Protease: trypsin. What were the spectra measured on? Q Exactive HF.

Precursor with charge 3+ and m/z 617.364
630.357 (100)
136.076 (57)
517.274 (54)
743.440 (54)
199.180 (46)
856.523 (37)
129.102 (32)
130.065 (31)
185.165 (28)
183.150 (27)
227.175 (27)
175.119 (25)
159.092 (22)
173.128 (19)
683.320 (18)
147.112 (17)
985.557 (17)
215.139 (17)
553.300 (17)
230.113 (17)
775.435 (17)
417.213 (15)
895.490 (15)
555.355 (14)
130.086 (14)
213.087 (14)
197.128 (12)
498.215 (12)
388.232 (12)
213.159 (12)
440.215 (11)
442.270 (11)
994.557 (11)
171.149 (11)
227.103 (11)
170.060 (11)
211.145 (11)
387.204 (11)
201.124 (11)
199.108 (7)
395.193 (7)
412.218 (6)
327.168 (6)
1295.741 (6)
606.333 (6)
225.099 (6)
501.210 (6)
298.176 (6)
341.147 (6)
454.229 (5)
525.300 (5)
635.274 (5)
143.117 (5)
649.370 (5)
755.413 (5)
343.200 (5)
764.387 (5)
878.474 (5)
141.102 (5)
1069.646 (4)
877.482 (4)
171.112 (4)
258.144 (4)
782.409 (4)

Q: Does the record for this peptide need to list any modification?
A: Nope.

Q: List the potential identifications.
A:
1. LVTQLPEGGVLLLENVR, probability 99%

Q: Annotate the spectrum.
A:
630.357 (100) y5
136.076 (57) ?
517.274 (54) y4
743.440 (54) y6
199.180 (46) ?
856.523 (37) y7
129.102 (32) ?
130.065 (31) ?
185.165 (28) a2
183.150 (27) ?
227.175 (27) ?
175.119 (25) y1
159.092 (22) ?
173.128 (19) ?
683.320 (18) ?
147.112 (17) ?
985.557 (17) ?
215.139 (17) ?
553.300 (17) internal PEGGVL
230.113 (17) ?
775.435 (17) ?
417.213 (15) ?
895.490 (15) b9
555.355 (14) b5
130.086 (14) ?
213.087 (14) ?
197.128 (12) ?
498.215 (12) ?
388.232 (12) y3
213.159 (12) b2
440.215 (11) internal PEGGV
442.270 (11) b4
994.557 (11) b10
171.149 (11) ?
227.103 (11) ?
170.060 (11) ?
211.145 (11) ?
387.204 (11) ?
201.124 (11) ?
199.108 (7) ?
395.193 (7) ?
412.218 (6) ?
327.168 (6) ?
1295.741 (6) y12
606.333 (6) ?
225.099 (6) ?
501.210 (6) ?
298.176 (6) ?
341.147 (6) internal PEGG
454.229 (5) ?
525.300 (5) ?
635.274 (5) ?
143.117 (5) ?
649.370 (5) ?
755.413 (5) ?
343.200 (5) internal TQL
764.387 (5) ?
878.474 (5) b9-NH3
141.102 (5) ?
1069.646 (4) y10
877.482 (4) b9-H2O
171.112 (4) ?
258.144 (4) ?
782.409 (4) ?

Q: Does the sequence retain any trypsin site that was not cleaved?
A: There are none.

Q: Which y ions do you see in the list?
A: y1, y3, y4, y5, y6, y7, y10 and y12.

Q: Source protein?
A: Phosphoglycerate kinase (LOC100802480, A0A368UH36), residues 106 to 122.

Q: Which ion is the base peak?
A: Assignment for m/z 630.357: y5, i.e. the last 5 residues (LENVR), charge 1+.